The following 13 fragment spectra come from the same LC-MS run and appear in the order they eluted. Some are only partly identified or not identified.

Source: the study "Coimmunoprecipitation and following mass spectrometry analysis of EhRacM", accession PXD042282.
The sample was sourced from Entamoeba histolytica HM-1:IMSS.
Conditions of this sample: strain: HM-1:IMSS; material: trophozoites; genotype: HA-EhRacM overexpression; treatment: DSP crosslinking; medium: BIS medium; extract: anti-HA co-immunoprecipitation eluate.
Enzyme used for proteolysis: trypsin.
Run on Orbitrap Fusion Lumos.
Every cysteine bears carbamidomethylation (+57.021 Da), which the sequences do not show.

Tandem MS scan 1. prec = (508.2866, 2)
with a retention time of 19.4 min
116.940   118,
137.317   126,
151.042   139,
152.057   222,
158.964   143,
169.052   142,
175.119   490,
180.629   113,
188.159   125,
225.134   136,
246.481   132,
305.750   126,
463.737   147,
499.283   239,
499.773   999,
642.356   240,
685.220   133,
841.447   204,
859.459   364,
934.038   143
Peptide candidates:
* RTAELAAQR, moderate, 65%
* another sequence or form, very low, 35%
Neutral mass: 1014.559 Da
Fragment matches: 175.12 y1, 499.28 parent-H2O(2+), 499.77 parent-NH3(2+), 642.36 b6, 841.45 b8, 859.46 y8

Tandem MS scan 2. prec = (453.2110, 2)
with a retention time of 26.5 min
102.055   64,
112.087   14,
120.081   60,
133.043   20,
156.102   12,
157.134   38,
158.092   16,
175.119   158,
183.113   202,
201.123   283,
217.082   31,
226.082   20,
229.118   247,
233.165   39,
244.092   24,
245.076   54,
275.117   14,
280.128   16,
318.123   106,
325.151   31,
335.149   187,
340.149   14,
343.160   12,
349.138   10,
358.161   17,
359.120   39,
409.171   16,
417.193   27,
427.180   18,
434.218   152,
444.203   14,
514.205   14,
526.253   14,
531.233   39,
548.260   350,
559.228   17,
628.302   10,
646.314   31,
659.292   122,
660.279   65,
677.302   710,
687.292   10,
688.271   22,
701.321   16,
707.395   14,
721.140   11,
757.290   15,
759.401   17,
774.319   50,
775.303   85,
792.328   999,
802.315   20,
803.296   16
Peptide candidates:
* IGEAAECR, low, 45%
* another sequence or form, low, 55%
Neutral mass: 904.407 Da
Fragment matches: 102.06 imm(E), 112.09 imm(R-NH3), 133.04 imm(C(cam)), 158.09 y1-NH3, 175.12 y1, 318.12 y2-NH3, 335.15 y2, 444.20 parent-H2O(2+), 774.32 y7-H2O, 775.30 y7-NH3, 792.33 y7

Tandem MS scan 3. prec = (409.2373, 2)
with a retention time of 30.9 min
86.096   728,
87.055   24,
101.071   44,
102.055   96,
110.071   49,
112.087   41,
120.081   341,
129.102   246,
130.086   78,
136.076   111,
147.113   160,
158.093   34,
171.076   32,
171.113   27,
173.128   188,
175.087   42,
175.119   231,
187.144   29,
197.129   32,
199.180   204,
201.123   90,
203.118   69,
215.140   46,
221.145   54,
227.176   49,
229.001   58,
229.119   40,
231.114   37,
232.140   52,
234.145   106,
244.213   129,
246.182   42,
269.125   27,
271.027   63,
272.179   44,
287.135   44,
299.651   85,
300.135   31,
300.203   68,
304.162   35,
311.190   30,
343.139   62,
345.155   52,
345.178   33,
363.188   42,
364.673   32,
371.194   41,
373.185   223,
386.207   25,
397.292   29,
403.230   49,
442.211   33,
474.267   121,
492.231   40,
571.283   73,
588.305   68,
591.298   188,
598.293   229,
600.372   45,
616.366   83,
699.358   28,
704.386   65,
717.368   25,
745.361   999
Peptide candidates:
* LIVEESK, high, 95%
Share of listed intensity explained: 31%; Source protein: Cdc48-like protein, putative (EHI_176970, C4LY22); Neutral mass: 816.460 Da
Fragment matches: 86.10 imm(L/I), 102.06 imm(E), 129.10 y1-H2O, 130.09 y1-NH3, 147.11 y1, 199.18 a2, 227.18 b2, 234.15 y2, 345.18 y3-H2O, 363.19 y3, 492.23 y4, 591.30 y5, 704.39 y6

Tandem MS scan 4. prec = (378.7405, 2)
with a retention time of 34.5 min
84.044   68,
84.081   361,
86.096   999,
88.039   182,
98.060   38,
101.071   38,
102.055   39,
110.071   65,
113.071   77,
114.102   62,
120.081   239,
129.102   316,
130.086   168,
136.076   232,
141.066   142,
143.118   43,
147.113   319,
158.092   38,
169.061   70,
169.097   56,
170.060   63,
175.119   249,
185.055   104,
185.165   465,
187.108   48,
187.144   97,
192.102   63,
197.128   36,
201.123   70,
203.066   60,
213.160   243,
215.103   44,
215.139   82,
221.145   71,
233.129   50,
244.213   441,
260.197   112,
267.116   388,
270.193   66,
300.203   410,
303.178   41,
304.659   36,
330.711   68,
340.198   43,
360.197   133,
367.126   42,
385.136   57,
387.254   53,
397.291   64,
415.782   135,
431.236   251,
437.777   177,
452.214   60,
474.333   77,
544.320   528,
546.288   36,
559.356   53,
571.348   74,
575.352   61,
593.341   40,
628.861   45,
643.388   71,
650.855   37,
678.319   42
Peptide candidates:
* IVIAGAGR, high, 95%
Share of listed intensity explained: 34%; Source protein: Protein arginine N-methyltransferase (EHI_158560, C4M7H0); Neutral mass: 755.466 Da
Fragment matches: 86.10 imm(L/I), 158.09 y1-NH3, 175.12 y1, 185.17 a2, 213.16 b2, 303.18 y3, 360.20 y4, 431.24 y5, 544.32 y6, 643.39 y7

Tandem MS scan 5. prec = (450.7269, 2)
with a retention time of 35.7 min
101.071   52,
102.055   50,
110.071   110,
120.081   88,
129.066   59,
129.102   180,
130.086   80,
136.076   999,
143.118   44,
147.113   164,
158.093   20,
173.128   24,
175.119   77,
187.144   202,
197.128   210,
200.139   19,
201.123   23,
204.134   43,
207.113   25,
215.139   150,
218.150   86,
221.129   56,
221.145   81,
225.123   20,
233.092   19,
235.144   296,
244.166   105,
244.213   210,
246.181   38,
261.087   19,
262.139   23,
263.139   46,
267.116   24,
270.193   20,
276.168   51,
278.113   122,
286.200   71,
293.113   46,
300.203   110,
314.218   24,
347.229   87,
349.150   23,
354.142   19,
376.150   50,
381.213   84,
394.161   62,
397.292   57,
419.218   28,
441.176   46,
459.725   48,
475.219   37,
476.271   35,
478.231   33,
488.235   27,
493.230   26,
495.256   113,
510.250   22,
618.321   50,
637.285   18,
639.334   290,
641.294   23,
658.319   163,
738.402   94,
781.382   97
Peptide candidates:
* EIYNYAK, high, 95%
Share of listed intensity explained: 40%; Source protein: 4-alpha-glucanotransferase (EHI_084680, C4M1J9); Neutral mass: 899.439 Da
Fragment matches: 102.06 a1, 129.10 y1-H2O, 130.09 y1-NH3, 136.08 imm(Y), 147.11 y1, 200.14 y2-H2O, 201.12 y2-NH3, 215.14 a2, 218.15 y2, 225.12 b2-H2O, 349.15 int NYA, 381.21 y3, 441.18 int YNY, 478.23 y4-NH3, 495.26 y4, 641.29 y5-NH3, 658.32 y5
Probably mixed in: YVYETVK/2 at m/z 451.24, with 246.18 y2, 263.14 b2, 347.23 y3, 476.27 y4, 639.33 y5, 738.40 y6

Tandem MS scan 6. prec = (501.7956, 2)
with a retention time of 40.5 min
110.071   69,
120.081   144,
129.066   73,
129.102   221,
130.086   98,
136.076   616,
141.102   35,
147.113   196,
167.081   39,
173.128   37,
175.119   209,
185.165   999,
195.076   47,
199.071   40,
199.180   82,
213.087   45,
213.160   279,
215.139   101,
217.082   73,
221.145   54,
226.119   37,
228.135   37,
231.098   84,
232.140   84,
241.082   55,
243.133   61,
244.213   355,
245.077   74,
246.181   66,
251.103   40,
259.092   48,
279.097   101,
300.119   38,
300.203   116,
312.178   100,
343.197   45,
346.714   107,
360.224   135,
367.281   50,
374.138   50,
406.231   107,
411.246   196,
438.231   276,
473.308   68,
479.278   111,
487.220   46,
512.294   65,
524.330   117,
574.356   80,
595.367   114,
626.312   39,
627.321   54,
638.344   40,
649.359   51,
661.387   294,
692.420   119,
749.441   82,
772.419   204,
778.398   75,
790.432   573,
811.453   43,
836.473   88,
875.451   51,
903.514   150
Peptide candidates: none found
Neutral mass: 1001.577 Da
Some peaks fit a peptide that may have been co-isolated: EEYDESGPAIVHR/3 at m/z 501.24, with 175.12 y1, 259.09 b2, 312.18 y2, 411.25 y3, 524.33 y4, 595.37 y5, 692.42 y6, 749.44 y7, 836.47 y8

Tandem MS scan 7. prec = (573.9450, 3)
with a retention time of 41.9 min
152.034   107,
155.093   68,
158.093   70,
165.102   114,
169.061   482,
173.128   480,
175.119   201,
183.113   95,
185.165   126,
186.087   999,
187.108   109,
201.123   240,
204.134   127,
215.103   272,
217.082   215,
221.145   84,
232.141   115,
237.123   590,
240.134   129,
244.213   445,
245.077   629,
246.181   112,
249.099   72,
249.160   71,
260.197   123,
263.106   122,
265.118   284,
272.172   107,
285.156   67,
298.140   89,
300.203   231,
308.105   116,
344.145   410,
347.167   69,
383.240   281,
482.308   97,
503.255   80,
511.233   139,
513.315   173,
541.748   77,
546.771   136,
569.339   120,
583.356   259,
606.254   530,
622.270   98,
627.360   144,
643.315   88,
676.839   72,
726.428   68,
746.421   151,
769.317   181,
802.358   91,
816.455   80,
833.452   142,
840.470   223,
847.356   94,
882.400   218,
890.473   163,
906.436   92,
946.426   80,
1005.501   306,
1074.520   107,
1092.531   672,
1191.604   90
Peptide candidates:
* ANTANGEKGSESQGKNK, very low, 30%
* another sequence or form, moderate, 70%
Neutral mass: 1718.813 Da
Fragment matches: 158.09 a2, 169.06 b2-NH3, 186.09 b2, 511.23 b6-H2O, 1191.60 y11

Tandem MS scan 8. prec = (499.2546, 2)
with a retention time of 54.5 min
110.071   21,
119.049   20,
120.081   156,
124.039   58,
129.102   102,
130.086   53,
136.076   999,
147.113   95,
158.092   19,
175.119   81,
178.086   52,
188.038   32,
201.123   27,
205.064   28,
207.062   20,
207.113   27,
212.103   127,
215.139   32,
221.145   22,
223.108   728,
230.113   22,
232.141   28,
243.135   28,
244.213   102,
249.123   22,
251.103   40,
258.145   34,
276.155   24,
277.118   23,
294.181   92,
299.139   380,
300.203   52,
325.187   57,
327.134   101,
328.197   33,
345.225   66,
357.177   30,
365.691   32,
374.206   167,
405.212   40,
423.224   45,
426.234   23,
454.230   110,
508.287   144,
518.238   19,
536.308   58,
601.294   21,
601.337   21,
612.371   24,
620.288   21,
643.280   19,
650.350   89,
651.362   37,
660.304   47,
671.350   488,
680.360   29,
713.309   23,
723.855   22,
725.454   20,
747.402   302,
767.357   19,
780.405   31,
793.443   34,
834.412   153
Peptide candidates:
* SYPNIEFK, high, 90%
Share of listed intensity explained: 59%; Neutral mass: 996.495 Da
Fragment matches: 120.08 imm(F), 129.10 y1-H2O, 130.09 y1-NH3, 136.08 imm(Y), 147.11 y1, 212.10 int PN, 215.14 int IE-CO, 223.11 a2, 243.14 int IE, 249.12 int EF-CO, 251.10 b2, 277.12 int EF, 294.18 y2, 325.19 int PNI, 357.18 int NIE, 365.69 y6-NH3(2+), 374.21 y6(2+), 405.21 y3-H2O, 423.22 y3, 454.23 int PNIE, 536.31 y4, 601.29 int PNIEF, 650.35 y5, 747.40 y6

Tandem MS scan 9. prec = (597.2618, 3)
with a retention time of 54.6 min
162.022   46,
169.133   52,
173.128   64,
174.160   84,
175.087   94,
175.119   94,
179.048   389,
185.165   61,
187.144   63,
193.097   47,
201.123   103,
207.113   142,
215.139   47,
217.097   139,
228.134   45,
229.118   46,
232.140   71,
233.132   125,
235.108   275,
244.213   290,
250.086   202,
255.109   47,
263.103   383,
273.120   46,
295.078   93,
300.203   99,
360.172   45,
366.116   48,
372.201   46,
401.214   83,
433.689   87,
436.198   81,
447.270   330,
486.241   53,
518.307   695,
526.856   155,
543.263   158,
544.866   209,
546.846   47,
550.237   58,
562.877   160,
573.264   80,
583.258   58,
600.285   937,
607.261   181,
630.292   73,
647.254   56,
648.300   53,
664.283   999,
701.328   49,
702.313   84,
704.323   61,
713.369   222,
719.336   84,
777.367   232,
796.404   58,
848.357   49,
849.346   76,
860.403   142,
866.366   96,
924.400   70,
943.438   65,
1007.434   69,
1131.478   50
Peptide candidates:
* VCQEGYFLESNQCR, very low, 35%
* another sequence or form, moderate, 65%
Neutral mass: 1788.764 Da
Fragment matches: 175.12 y1, 360.17 a3, 647.25 y5-NH3, 664.28 y5, 866.37 b7-H2O

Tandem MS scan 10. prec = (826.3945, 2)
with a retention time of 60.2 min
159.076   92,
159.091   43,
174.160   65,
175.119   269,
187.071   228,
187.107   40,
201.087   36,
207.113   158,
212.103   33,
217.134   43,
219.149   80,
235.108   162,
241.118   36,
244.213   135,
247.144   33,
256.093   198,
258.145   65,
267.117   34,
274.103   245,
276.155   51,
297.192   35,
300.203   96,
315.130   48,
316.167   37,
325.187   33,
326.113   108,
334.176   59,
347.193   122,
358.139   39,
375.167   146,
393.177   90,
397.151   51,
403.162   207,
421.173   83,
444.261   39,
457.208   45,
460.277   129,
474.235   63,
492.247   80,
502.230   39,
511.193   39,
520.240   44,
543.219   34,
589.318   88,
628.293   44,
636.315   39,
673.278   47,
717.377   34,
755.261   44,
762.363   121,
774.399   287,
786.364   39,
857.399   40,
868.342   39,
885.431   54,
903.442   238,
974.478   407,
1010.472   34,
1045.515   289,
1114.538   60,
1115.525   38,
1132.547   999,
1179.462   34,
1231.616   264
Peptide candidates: unidentified
Neutral mass: 1650.774 Da

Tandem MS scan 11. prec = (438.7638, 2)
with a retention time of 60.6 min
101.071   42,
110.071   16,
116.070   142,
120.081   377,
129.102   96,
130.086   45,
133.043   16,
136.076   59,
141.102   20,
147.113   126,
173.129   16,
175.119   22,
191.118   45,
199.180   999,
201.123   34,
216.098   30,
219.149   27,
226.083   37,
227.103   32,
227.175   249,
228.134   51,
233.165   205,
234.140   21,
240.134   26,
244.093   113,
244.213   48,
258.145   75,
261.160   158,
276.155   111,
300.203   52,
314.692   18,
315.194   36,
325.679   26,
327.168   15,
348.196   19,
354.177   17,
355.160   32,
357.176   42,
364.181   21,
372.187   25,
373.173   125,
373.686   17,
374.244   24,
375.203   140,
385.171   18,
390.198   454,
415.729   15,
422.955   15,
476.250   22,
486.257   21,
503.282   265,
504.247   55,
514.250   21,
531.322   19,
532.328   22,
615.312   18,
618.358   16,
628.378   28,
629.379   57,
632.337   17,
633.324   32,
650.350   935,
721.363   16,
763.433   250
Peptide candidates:
* LLFINEK, high, 95%
Share of listed intensity explained: 83%; Neutral mass: 875.513 Da
Fragment matches: 120.08 imm(F), 129.10 y1-H2O, 130.09 y1-NH3, 147.11 y1, 199.18 a2, 216.10 int NE-CO, 226.08 int NE-H2O, 227.18 b2, 228.13 int IN, 233.17 int LF-CO, 244.09 int NE, 258.15 y2-H2O, 261.16 int LF, 276.16 y2, 325.68 y5(2+), 357.18 int INE, 372.19 y3-H2O, 373.17 y3-NH3, 374.24 b3, 375.20 int FIN, 390.20 y3, 486.26 y4-NH3, 503.28 y4, 504.25 int FINE, 632.34 y5-H2O, 633.32 y5-NH3, 650.35 y5, 763.43 y6

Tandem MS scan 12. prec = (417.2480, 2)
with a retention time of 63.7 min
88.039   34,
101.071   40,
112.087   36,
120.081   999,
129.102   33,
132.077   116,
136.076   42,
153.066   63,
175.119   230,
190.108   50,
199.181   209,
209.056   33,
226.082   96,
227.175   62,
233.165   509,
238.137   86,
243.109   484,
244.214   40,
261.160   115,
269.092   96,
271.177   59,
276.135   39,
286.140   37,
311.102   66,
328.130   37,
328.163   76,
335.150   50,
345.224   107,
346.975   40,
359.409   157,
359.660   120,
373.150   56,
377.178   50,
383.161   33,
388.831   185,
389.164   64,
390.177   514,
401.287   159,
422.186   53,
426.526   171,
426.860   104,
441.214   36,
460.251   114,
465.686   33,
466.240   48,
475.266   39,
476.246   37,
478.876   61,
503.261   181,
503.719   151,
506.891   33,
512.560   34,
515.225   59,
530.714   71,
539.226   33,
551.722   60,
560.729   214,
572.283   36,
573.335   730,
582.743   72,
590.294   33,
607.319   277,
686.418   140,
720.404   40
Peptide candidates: none found
Neutral mass: 832.481 Da

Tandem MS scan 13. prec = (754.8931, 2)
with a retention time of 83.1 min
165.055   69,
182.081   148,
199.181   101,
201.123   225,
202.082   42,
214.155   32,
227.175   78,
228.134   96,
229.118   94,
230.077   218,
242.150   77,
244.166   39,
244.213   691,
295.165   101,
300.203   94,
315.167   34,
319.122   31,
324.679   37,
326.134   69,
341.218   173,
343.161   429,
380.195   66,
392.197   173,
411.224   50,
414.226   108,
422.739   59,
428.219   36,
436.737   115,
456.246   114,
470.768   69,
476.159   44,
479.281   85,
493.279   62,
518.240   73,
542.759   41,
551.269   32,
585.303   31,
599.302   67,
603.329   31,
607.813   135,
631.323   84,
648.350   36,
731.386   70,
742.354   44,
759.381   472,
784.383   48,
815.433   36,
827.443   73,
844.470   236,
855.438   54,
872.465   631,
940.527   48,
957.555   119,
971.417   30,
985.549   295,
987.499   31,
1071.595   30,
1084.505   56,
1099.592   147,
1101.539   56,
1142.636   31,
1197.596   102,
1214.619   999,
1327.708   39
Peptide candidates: unknown
Neutral mass: 1507.772 Da